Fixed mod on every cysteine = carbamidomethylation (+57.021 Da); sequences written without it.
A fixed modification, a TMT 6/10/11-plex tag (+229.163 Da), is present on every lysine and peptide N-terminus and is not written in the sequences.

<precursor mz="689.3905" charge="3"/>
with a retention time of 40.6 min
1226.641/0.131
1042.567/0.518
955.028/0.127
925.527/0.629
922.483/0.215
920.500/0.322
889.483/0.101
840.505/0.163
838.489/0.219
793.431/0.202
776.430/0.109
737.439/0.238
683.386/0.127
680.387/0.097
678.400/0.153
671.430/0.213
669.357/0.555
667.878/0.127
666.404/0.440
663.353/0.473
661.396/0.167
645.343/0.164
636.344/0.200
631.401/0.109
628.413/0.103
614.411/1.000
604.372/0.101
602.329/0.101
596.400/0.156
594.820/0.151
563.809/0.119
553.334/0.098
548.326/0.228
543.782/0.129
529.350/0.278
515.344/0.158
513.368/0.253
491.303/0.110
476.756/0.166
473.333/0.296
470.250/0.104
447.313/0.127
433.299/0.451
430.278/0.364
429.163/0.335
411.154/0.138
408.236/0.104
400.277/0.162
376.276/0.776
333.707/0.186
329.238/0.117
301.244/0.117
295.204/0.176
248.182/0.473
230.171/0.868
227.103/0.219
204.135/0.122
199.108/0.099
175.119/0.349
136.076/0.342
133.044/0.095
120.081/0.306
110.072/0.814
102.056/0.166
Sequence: GLLTPESDVSTAHVLAAR, near certain, 99%
PTMs: only the fixed ones | Precursor mass error: +6.1 ppm | Intensity explained: 51% | Backbone bonds with an ion: 12 of 17 | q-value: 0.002 | Protein match: Family with sequence similarity 98, member C (Fam98c, F1LQ27)
Fragment ions: E immonium = 102.056; H immonium = 110.072; y1 = 175.119; internal TP = 199.108; internal PE = 227.103; whole tag = 230.171; y6^2+ = 333.707; b2 = 400.277; internal PESD = 429.163; y4 = 430.278; b3 = 513.368; y5 = 529.350; b4-H2O = 596.400; b4 = 614.411; y6 = 666.404; y13-H2O^2+ = 669.357; p-H2O^3+ = 683.386; y7 = 737.439; y8 = 838.489; b6 = 840.505; y9 = 925.527; b8 = 1042.567; y12 = 1226.641

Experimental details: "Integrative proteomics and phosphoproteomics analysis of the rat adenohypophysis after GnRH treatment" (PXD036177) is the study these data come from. The sample derives from Rattus norvegicus. Conditions of this sample: material: adenohypophysis; multiplexed conditions: negative control and GnRH (gonadorelin) treated. Protease for the digest: trypsin. Instrument and fragmentation method: Q Exactive HF, HCD.